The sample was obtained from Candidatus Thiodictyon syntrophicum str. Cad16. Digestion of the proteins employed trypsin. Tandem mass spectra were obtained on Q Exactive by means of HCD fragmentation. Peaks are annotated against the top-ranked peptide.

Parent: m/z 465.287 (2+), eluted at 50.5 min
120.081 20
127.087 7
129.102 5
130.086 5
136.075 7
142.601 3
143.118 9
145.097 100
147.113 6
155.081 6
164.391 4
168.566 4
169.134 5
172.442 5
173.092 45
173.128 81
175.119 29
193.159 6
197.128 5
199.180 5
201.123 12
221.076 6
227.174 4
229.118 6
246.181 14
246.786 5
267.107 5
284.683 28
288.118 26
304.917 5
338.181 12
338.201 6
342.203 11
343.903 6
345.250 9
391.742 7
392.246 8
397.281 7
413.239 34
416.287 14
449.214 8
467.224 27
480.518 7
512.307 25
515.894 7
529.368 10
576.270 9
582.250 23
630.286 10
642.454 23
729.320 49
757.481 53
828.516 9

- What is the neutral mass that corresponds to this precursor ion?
  The m/z less the proton mass (1.00728), all multiplied by 2, is 928.559 Da.

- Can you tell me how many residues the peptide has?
  9 amino acid residues.

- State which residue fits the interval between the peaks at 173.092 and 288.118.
  They sit 115.026 apart, and that matches aspartate (D) (residue mass 115.027).

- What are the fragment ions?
  129.102: y1-H2O; 130.086: y1-NH3; 145.097: a2; 147.113: y1; 155.081: b2-H2O; 173.092: b2; 246.181: y2; 288.118: b3; 342.203: int DLI; 345.250: y3; 397.281: int LIAV; 413.239: int ADLI; 416.287: y4; 529.368: y5; 642.454: y6; 757.481: y7; 828.516: y8

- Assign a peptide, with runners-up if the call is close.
  TADLIAVVK
Assignment confidence: 99%

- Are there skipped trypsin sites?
  It has none.